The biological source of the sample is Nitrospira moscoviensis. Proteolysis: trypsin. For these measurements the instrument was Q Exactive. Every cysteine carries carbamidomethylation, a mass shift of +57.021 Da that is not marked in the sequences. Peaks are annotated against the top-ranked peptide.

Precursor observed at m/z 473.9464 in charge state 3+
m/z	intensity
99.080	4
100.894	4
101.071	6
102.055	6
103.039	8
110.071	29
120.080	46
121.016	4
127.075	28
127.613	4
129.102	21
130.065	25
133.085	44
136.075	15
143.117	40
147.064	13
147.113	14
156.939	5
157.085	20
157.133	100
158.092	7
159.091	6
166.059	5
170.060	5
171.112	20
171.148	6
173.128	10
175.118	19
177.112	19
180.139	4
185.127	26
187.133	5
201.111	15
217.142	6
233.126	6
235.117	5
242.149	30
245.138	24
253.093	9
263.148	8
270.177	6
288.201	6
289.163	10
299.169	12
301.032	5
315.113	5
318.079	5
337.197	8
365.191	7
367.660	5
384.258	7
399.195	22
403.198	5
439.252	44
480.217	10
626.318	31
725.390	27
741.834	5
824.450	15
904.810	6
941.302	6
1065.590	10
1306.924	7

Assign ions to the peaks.
imm(H) 110.07, y(1)-H2O 129.10, y(1) 147.11, a(2) 157.13, b(2) 185.13, b(3) 242.15, internal GLV 270.18, internal GIAG 299.17, internal GGIH 365.19, y(3) 399.20, y(6) 626.32, y(7) 725.39, y(8) 824.45, y(11) 1065.59

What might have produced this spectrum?
ALGIAGLVVGGIHDK
Certainty: 99%

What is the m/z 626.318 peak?
m/z: 626.318 | Ion: y(6) | Description: the last 6 residues (GGIHDK), charge 1+

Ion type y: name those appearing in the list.
y1, y3, y6, y7, y8 and y11.